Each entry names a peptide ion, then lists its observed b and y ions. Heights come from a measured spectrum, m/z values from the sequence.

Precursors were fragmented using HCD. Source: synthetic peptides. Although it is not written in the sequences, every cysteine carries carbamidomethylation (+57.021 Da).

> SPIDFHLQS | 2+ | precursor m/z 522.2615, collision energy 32
185.092; 73 [b(2)]
234.108; 24 [y(2)]
347.193; 12 [y(3)]
349.169; 17 [b(6)^2]
413.203; 22 [b(4)]
469.740; 25 [b(8)^2]
478.745; 85 [y(8)^2]
484.251; 31 [y(4)]
631.320; 31 [y(5)]
697.330; 20 [b(6)]
746.347; 100 [y(6)]
810.414; 25 [b(7)]
859.431; 83 [y(7)]

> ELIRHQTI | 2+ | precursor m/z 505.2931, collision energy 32
132.102; 38 [y(1)]
233.150; 48 [y(2)]
243.134; 31 [b(2)]
389.222; 88 [b(6)^2]
439.746; 71 [b(7)^2]
440.772; 15 [y(7)^2]
498.267; 14 [y(4)]
512.319; 42 [b(4)]
649.378; 98 [b(5)]
654.368; 52 [y(5)]
767.452; 100 [y(6)]
777.437; 31 [b(6)]

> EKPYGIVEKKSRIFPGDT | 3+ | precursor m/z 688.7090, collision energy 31
120.066; 8 [y(1)]
235.092; 3 [y(2)]
258.145; 3 [b(2)]
389.167; 25 [y(4)]
510.777; 1 [y(9)^2]
536.235; 4 [y(5)]
574.825; 5 [y(10)^2]
639.346; 1 [y(11)^2]
688.366; 14 [b(6)]
688.880; 10 [y(12)^2]
745.422; 1 [y(13)^2]
773.933; 11 [y(14)^2]
787.435; 5 [b(7)]
805.420; 1 [y(7)]
838.480; 4 [b(14)^2]
855.465; 10 [y(15)^2]
892.452; 8 [y(8)]
903.991; 100 [y(16)^2]
915.517; 2 [b(16)^2]
973.031; 2 [b(17)^2]
1020.547; 5 [y(9)]
1148.642; 2 [y(10)]
1277.685; 3 [y(11)]
1376.753; 3 [y(12)]